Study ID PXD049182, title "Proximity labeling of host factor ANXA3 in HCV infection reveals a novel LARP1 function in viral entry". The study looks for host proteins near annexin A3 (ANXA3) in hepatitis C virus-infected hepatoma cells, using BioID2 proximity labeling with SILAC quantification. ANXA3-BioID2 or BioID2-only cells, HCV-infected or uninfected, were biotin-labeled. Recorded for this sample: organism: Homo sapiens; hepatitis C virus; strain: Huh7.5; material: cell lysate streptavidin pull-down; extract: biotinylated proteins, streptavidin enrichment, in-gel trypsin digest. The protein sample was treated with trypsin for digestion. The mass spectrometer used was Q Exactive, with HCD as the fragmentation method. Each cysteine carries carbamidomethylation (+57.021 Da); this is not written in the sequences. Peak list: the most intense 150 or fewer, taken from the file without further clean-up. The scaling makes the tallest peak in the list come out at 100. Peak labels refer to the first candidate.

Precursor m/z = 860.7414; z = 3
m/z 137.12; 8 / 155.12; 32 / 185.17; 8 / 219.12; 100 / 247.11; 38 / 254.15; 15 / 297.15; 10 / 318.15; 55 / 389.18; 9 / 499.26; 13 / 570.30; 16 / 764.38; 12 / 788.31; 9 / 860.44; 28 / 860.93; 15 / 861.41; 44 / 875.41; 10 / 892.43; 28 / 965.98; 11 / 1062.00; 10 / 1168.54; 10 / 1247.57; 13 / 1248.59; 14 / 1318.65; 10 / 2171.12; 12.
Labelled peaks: 499.26 is y4, 570.30 is y5 +A, 764.38 is y7 +GH, 892.43 is y8 +Q, 1318.65 is y13, 247.11 is b2 +M[+15.9949]V, 318.15 is b3 +A, 389.18 is b4 +A, 137.12 is y1-H2O, 875.41 is y8-NH3, 254.15 is b3-CH4SO, 219.12 is a2
Sequence: M[+15.9949]VAAATNNLCEAANAAVQGHASQEK[+8.0142] (prob. 0.90)
Modified residues: oxidation on M1 and a heavy SILAC label on K25; Molecular formula: C97[13C]6H170N32[15N]2O39S2; Precursor mass error: +2.9 ppm; Explained intensity: 59%; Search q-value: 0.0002; Source protein: Talin-1 (TLN1, Q9Y490); Precursor neutral mass: 2579.202 Da; Order taken from the database: M1-V2, A5-A12, A13-V17, G19-H20, S22-K25